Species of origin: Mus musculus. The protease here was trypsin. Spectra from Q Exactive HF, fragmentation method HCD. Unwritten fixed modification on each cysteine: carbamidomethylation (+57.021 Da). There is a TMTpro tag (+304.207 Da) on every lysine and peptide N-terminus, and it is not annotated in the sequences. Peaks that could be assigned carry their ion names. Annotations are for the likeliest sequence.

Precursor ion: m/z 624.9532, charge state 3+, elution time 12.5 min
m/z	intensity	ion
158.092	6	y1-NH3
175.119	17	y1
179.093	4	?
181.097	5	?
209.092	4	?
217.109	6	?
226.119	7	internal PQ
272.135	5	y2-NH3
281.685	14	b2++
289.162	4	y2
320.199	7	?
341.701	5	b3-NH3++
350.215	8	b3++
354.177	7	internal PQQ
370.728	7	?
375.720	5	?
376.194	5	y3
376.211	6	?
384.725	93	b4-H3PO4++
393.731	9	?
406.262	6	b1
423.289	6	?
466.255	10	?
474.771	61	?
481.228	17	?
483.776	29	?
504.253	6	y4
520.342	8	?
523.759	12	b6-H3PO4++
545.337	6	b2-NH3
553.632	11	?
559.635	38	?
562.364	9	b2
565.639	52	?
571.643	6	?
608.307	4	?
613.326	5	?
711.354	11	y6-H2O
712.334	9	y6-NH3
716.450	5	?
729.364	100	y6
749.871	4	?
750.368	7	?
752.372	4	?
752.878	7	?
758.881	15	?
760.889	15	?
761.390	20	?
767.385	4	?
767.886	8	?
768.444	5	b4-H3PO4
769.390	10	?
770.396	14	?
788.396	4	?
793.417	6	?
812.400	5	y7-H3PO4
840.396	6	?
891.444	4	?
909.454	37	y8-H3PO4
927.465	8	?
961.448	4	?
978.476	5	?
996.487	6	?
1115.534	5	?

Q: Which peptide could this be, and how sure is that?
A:
* TRHS[Phospho]PT[Phospho]PQQSNR	confident, 99%

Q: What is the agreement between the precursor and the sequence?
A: The deviation from the calculated m/z of 624.9528 is +0.7 ppm.